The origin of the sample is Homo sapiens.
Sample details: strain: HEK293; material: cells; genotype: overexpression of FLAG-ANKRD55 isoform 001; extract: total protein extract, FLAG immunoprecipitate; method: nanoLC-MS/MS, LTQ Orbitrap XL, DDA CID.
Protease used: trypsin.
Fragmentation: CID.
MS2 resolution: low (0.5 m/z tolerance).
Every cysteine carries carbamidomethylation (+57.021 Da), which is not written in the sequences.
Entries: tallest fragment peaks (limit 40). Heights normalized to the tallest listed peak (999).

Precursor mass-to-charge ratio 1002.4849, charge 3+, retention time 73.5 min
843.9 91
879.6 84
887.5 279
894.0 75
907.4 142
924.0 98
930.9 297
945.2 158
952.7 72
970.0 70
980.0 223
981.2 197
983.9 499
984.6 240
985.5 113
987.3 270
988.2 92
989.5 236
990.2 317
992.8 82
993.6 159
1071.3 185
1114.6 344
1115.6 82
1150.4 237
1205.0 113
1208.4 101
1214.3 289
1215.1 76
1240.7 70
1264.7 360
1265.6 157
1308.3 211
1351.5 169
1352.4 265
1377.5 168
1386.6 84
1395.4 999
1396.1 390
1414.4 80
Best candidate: TLSSSTQASIEIDSLYEGVDFYTSITR with a sodium ion in place of a proton (+21.982 Da); the site is not settled
Probability: 0.40
Observed mass: 3004.433 Da
Matched peaks:
y_7	887.5
y_25^2+	1396.1
y_8-H2O	984.6
b_19-H2O^2+	993.6
y_8-H2O 13C	985.5